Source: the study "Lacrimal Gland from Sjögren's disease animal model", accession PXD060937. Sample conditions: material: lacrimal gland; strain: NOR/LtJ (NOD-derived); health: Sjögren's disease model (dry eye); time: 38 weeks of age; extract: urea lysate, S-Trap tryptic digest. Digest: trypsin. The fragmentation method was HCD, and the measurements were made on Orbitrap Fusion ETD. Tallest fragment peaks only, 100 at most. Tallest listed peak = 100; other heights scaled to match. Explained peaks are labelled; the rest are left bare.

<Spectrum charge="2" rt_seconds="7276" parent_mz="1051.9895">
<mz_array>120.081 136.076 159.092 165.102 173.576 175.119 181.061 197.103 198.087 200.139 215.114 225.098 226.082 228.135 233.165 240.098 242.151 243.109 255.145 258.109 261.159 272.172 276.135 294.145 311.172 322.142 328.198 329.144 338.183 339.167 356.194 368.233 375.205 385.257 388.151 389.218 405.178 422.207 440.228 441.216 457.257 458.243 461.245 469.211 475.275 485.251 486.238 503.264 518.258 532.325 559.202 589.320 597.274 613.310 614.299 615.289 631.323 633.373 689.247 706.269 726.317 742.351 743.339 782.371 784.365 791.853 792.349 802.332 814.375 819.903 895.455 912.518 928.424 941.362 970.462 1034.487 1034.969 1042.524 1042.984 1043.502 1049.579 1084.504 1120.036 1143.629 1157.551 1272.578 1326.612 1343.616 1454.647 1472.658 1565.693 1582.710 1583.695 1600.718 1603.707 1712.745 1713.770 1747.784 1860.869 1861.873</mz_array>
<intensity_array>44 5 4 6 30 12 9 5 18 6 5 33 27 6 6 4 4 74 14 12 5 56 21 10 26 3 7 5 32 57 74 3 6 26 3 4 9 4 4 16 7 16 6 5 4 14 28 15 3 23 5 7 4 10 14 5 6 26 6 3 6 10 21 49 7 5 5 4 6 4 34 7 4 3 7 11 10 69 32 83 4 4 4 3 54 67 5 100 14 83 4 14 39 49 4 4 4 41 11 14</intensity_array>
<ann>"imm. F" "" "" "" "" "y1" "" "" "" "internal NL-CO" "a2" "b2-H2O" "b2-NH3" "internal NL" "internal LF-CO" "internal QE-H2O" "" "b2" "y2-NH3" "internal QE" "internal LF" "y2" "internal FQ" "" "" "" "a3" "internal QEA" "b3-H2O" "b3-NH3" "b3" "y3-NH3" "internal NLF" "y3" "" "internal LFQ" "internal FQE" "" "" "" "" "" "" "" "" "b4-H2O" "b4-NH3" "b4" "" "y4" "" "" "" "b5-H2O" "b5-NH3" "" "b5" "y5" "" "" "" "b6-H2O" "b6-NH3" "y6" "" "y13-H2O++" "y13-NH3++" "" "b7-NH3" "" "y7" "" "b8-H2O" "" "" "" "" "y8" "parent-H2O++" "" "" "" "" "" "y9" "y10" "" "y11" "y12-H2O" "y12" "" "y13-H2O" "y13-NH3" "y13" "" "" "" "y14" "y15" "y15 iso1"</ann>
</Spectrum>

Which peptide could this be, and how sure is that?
{"QNLFQEADDFLC(mmts)TFLPR": "99%"}

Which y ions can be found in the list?
y1, y2, y3, y4, y5, y6, y7, y8, y9, y10, y11, y12, y13, y14 and y15.

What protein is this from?
Proteasome activator complex subunit 2 (Psme2, P97372), residues 22 to 38.

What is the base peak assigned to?
The signal at m/z 1343.616 corresponds to y11, namely the last 11 residues (ADDFLCTFLPR), charge 1+.